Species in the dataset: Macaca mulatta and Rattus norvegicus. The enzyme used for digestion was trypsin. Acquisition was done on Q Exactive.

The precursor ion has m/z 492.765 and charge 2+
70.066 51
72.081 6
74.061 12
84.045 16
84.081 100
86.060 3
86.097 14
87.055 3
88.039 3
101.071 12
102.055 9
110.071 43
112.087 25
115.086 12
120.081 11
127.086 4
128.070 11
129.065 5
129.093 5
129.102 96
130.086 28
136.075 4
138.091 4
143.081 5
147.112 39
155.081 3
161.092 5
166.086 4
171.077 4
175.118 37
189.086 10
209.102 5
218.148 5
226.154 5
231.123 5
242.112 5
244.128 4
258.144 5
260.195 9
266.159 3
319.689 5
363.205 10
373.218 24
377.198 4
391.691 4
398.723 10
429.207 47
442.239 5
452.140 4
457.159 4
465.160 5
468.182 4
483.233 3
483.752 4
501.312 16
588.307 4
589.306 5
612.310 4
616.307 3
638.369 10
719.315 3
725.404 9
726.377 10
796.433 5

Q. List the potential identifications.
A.
#1 TSASHKPTR, near certain

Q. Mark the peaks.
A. immonium P = 70.07, a1 = 74.06, immonium K-NH3 = 84.08, immonium H = 110.07, immonium R-NH3 = 112.09, a2 = 161.09, b2-H2O = 171.08, y1 = 175.12, b2 = 189.09, b3-H2O = 242.11, y5 2+ = 319.69, y6 2+ = 363.21, y3 = 373.22, y7 2+ = 398.72, y8 2+ = 442.24, y4 = 501.31, b6 = 612.31, y5 = 638.37, y6 = 725.40, y7 = 796.43

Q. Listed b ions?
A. b2 and b6.

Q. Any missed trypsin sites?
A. No site was missed.